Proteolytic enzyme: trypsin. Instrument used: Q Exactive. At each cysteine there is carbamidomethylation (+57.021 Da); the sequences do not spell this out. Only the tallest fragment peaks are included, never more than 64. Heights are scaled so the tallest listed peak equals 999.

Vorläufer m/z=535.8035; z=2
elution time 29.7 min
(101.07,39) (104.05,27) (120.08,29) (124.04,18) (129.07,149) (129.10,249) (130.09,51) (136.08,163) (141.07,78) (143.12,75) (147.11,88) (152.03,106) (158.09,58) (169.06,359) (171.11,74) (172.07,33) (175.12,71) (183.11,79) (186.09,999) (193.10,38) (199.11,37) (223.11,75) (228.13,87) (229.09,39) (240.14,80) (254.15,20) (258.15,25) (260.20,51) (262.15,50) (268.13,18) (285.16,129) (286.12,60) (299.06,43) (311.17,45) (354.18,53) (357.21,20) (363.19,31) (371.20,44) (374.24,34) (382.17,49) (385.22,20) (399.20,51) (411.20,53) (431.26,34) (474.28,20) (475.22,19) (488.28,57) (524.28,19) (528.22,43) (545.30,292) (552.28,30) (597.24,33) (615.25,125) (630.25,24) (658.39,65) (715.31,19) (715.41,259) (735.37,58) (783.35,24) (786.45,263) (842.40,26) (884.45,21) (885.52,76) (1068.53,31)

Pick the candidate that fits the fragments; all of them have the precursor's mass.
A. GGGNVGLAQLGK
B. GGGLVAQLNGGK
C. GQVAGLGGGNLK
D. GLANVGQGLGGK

Select C (GQVAGLGGGNLK).

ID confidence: very high
Explained peaks: 101.07 immonium Q, 129.07 internal-AG, 129.10 y1-H2O, 130.09 y1-NH3, 143.12 internal-VA-CO, 147.11 y1, 158.09 a2, 169.06 b2-NH3, 171.11 internal-VA, 172.07 internal-GN, 186.09 b2, 228.13 internal-QV, 229.09 internal-GGN, 260.20 y2, 268.13 b3-NH3, 285.16 b3, 286.12 internal-GGGN, 357.21 y3-NH3, 374.24 y3, 385.22 y9-NH3^2, 431.26 y4, 488.28 y5, 545.30 y6, 658.39 y7, 715.41 y8, 786.45 y9, 885.52 y10